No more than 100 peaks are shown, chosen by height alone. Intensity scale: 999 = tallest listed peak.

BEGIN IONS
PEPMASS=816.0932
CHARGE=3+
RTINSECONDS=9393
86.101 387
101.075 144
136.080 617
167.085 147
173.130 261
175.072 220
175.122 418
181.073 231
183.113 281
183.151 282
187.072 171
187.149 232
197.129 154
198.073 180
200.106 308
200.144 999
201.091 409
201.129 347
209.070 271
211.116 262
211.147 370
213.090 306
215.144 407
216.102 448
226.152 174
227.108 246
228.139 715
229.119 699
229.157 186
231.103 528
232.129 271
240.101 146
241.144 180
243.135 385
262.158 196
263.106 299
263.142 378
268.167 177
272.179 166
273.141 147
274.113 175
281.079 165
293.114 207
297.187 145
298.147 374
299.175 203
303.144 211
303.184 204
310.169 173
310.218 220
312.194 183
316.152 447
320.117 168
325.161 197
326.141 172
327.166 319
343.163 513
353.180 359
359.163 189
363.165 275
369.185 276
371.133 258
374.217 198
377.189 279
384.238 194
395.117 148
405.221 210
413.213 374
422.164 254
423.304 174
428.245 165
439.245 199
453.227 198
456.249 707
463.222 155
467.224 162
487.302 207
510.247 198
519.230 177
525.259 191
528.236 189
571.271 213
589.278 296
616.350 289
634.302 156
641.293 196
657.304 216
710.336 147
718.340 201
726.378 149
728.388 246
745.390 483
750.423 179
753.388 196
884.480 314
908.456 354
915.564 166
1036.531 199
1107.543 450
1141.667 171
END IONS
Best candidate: NLDLDSIIAEVRAQYEEIAQR, probability 0.99
Modified residues: none
Chemical formula: C105H172N30O37
Error: +3.2 ppm
Matched intensity: 35%
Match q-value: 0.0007
Measured neutral mass: 2445.258 Da
Fragment annotation:
| m/z | ion |
|---|---|
| 136.080 | imm. Y |
| 175.122 | y1 |
| 200.144 | a2 |
| 211.116 | b2-NH3 |
| 228.139 | b2 |
| 298.147 | LDS-H2O internal |
| 303.184 | y2 |
| 316.152 | LDS internal |
| 325.161 | b3-H2O |
| 326.141 | b3-NH3 |
| 343.163 | b3 |
| 363.165 | AQY internal |
| 374.217 | y3 |
| 422.164 | YEE internal |
| 456.249 | b4 |
| 487.302 | y4 |
| 510.247 | y8-NH3++ |
| 571.271 | b5 |
| 616.350 | y5 |
| 641.293 | b6-NH3 |
| 745.390 | y6 |
| 753.388 | b7-H2O |
| 884.480 | b8 |
| 908.456 | y7 |
| 1036.531 | y8 |
| 1107.543 | y9 |

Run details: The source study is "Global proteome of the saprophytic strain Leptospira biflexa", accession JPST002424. The study catalogues the global proteome of the saprophytic spirochete Leptospira biflexa serovar Patoc strain Patoc 1 (Paris). It compares the proteome with that of pathogenic Leptospira interrogans by orthology analysis. The runs are gel sections of SDS-PAGE lanes of L. biflexa protein samples. Recorded for this sample: organism: Leptospira biflexa; strain: serovar Patoc strain Patoc 1 (Paris); fraction: gel section 11. For digestion, trypsin was used. Recorded on Q Exactive.